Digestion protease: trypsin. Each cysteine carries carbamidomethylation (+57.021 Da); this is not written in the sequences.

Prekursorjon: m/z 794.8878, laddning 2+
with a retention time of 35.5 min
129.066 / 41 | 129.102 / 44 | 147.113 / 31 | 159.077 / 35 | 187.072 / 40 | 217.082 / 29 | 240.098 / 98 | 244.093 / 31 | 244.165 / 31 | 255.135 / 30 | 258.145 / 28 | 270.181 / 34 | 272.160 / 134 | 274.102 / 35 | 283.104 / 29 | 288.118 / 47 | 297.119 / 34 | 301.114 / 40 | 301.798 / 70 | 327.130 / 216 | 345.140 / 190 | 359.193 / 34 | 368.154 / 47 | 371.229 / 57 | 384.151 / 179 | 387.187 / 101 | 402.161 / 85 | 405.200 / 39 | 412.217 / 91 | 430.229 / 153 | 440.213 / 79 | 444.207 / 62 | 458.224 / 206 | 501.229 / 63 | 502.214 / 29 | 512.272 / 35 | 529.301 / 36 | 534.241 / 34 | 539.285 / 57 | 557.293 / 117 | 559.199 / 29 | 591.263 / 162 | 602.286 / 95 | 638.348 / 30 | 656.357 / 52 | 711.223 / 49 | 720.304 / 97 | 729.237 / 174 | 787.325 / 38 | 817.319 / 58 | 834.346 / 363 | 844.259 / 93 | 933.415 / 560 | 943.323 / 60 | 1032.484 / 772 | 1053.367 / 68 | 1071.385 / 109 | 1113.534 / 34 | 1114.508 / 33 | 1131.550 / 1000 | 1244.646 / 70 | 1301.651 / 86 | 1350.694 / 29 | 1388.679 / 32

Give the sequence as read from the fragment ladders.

In neutral form, the 2+ precursor at m/z 794.8878 has a mass of 1587.761 Da.

From the C-terminus, the y series, with water plus one proton (19.018) as its origin:
y1 147.113: +128.095 = K
y3 405.200: +258.087 = tentatively E + E
y4 534.241: +129.041 = E
y5 591.263: +57.022 = G
y6 720.304: +129.041 = E
y7 834.346: +114.042 = N
y8 933.415: +99.069 = V
y9 1032.484: +99.069 = V
y10 1131.550: +99.066 = V
y11 1244.646: +113.096 = L/I
y12 1301.651: +57.005 = G
Mass difference, last y ion to MH+: 287.12 = a gap that could be T + W

For the b series, read from the N-terminus and start from a proton (1.007):
b 187.072: +186.065 = a gap that could be W, or A + D, or E + G
b 288.118: +101.046 = T
b 345.140: +57.022 = G
b 458.224: +113.084 = L/I
b 557.293: +99.069 = V
b 656.357: +99.064 = V

Combined: [186.065 Da]TGLVVVNEGE[258.087 Da]K. These steps give only the mass of each gap. Each L may be isoleucine.

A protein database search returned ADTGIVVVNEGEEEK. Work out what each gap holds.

The gap of 186.065 is AD, calculated 186.064.
The gap of 258.087 is EE, calculated 258.085.
Whole peptide: calculated 1587.763 Da, measured 1587.761.

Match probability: 0.99
Explained peaks:
  129.102 y1-H2O
  147.113 y1
  159.077 a2
  187.072 b2
  217.082 internal DT
  244.093 internal NE
  258.145 y2-H2O
  270.181 internal GIV
  272.160 internal TGI
  274.102 internal DTG
  283.104 internal NEG-H2O
  288.118 b3
  301.114 internal NEG
  327.130 b4-H2O
  345.140 b4
  371.229 internal TGIV
  387.187 y3-H2O
  405.200 y3
  430.229 a5
  440.213 b5-H2O
  458.224 b5
  529.301 a6
  534.241 y4
  539.285 b6-H2O
  557.293 b6
  591.263 y5
  638.348 b7-H2O
  656.357 b7
  720.304 y6
  817.319 y7-NH3
  834.346 y7
  933.415 y8
  1032.484 y9
  1113.534 y10-H2O
  1131.550 y10
  1244.646 y11
  1301.651 y12